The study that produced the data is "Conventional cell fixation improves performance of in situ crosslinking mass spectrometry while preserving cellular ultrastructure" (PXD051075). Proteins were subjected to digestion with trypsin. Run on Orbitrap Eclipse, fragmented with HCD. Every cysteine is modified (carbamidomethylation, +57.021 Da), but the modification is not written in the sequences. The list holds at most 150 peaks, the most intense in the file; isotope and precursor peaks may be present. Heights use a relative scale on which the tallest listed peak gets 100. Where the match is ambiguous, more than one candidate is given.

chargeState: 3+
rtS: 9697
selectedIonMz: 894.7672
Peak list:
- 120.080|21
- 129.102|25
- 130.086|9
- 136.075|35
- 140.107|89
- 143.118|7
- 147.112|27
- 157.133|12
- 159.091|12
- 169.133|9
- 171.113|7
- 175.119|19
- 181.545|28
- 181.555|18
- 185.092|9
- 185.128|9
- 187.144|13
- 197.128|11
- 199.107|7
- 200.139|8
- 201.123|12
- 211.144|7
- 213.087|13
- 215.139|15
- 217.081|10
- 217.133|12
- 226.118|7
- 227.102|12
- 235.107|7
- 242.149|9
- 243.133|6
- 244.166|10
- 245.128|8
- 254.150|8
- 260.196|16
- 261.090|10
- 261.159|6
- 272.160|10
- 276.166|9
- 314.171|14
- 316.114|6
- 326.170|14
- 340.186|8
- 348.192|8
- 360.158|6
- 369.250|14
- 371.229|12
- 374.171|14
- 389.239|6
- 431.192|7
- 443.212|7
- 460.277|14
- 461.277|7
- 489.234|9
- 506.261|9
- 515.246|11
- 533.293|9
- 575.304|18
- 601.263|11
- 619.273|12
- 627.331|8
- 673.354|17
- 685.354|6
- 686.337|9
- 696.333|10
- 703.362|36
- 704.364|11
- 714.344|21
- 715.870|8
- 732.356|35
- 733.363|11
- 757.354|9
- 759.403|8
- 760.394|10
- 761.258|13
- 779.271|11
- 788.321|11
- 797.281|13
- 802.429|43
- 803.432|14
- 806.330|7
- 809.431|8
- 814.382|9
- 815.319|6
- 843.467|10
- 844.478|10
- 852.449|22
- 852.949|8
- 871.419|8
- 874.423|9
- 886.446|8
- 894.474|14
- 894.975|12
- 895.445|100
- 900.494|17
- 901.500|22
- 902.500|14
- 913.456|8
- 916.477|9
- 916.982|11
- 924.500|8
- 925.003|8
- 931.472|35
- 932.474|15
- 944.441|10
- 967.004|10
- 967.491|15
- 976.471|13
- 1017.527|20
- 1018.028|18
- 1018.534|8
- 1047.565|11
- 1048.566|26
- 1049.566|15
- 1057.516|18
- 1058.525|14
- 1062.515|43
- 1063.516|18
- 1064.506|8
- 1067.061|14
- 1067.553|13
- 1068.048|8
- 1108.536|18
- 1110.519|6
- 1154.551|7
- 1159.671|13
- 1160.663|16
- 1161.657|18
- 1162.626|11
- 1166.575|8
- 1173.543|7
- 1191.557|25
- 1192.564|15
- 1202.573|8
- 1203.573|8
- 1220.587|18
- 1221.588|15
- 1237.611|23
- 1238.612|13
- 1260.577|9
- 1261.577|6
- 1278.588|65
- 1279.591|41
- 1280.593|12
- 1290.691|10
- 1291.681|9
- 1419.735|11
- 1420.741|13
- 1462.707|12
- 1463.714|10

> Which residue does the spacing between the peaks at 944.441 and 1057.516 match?
The gap comes to 113.075. The residue that fits is leucine or isoleucine (L/I), residue mass 113.084.

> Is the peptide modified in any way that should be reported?
The answer is yes: propionylation on K12.

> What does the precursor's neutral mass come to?
2681.280 Da; that is (m/z − 1.00728) times 3.

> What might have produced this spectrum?
ITSGPFEPDLYK[Propionyl]SEMEVQDAELK
Conf.: 90%
Also possible: n/a

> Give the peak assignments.
imm. F (120.080), y1-H2O (129.102), y1-NH3 (130.086), imm. Y (136.075), y1 (147.112), a2 (187.144), b2-H2O (197.128), b2 (215.139), y2 (260.196), internal AEL (314.171), internal DAE (316.114), internal PDL (326.170), internal MEV (360.158), y3-H2O (371.229), internal PFE (374.171), y3 (389.239), internal GPFE (431.192), y4 (460.277), internal LYK[Propionyl] (461.277), internal PDLY (489.234), y5 (575.304), internal PDLYK[Propionyl] (673.354), y6-H2O (685.354), y6-NH3 (686.337), y6 (703.362), a7 (704.364), b7-H2O (714.344), b7 (732.356), b7 isotope (733.363), y7 (802.429), y7 isotope (803.432), y8-H2O (913.456), y8 (931.472), y8 isotope (932.474), b9 (944.441), b10 (1057.516), b10 isotope (1058.525), y9 (1062.515), y9 isotope (1063.516), y10-H2O (1173.543), y10 (1191.557), y10 isotope (1192.564), b11-H2O (1202.573), b11-H2O isotope (1203.573), b11 (1220.587), b11 isotope (1221.588), y11-H2O (1260.577), y11-H2O isotope (1261.577), y11 (1278.588), y11 isotope (1279.591), y11 2nd isotope (1280.593), y12 (1462.707), y12 isotope (1463.714)